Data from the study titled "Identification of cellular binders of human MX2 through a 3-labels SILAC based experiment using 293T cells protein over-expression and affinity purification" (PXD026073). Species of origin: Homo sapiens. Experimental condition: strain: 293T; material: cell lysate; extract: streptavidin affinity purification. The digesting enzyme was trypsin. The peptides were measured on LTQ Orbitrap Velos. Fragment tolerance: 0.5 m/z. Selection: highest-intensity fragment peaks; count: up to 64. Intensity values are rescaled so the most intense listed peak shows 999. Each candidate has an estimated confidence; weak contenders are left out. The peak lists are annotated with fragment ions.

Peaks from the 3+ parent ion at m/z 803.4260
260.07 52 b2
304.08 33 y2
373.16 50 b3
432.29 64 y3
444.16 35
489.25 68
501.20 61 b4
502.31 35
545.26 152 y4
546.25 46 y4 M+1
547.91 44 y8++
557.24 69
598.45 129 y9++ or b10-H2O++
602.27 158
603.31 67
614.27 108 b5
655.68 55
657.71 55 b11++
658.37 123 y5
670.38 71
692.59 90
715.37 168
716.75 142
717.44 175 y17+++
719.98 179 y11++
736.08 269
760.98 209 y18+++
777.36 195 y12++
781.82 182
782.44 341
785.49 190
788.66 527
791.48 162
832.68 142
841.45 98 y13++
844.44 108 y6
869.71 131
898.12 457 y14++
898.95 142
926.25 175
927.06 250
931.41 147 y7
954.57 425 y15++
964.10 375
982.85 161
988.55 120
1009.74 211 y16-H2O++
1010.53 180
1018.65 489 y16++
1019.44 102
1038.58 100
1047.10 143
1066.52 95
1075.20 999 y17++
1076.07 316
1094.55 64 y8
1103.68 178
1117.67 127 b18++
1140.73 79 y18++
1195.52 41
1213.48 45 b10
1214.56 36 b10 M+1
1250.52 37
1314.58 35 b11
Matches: {"[Carbamidomethyl]-AMLQLLQDKDTYSWLLKER": "low, 50%", "AM[Carbamidomethyl]LQLLQDKDTYSWLLKER": "very low, 35%"}
The site of the modification is ambiguous.
Protein's organism: Homo sapiens